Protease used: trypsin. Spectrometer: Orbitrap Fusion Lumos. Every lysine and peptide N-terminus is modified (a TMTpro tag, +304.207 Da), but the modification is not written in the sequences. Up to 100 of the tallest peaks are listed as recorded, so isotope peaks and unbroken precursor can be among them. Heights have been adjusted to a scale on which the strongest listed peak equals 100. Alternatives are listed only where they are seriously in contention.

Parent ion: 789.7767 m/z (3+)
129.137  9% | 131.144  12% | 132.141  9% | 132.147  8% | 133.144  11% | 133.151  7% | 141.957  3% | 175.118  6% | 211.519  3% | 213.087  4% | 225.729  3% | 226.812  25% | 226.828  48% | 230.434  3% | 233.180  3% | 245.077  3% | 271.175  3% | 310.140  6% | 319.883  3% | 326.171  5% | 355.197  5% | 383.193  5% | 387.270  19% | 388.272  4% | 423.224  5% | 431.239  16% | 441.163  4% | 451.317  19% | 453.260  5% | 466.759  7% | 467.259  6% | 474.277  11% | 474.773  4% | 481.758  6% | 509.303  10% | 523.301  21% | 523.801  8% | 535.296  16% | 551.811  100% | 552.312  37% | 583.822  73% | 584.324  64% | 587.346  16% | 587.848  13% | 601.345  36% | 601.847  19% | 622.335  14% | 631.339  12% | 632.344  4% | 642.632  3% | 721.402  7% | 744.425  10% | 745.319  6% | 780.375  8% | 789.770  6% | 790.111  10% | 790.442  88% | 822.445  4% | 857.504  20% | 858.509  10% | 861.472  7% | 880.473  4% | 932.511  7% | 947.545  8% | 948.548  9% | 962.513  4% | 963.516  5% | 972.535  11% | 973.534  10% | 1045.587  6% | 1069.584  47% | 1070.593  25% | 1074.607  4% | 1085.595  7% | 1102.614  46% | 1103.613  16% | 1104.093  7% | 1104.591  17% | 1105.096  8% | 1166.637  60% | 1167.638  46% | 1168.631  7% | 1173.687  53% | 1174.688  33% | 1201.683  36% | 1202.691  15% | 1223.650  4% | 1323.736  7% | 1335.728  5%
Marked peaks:
  129.137 reporter
  131.144 reporter
  132.141 reporter
  132.147 reporter
  133.144 reporter
  133.151 reporter
  175.118 y1
  213.087 internal-PD
  245.077 internal-ED
  271.175 y2-NH3
  310.140 internal-PPD
  326.171 internal-PDL
  387.270 y3
  388.272 y3 iso1
  423.224 internal-PPDL
  431.239 b5++
  466.759 b6++
  467.259 b6++ iso1
  523.301 b7++
  523.801 b7++ iso1
  535.296 y9++
  551.811 b8++
  552.312 b8++ iso1
  583.822 y10++
  584.324 y10++ iso1
  601.345 b9++
  601.847 b9++ iso1
  631.339 y5
  632.344 y5 iso1
  744.425 y6
  789.770 prec+++
  790.111 prec+++ iso1
  857.504 y7
  858.509 y7 iso1
  861.472 b5
  932.511 b6
  972.535 y8
  973.534 y8 iso1
  1045.587 b7
  1069.584 y9
  1070.593 y9 iso1
  1085.595 b8-NH3
  1102.614 b8
  1103.613 b8 iso1
  1166.637 y10
  1167.638 y10 iso1
  1173.687 a9
  1174.688 a9 iso1
  1201.683 b9
  1202.691 b9 iso1
Sequence: RAEAEALGVPPDLIEDVLR
Certainty: 99%
Calculated monoisotopic mass: 2366.3130 Da; Precursor error: -2.0 ppm; Backbone bonds with an ion: 12 of 18
Apparently also in the isolation window: TTDVTGTIELPEGVEMVMPGDNIK, charge 4, m/z 789.42; its peaks: y1 451.317, b3 622.335, b4 721.402, b5 822.445, y6 947.545, b10 1335.728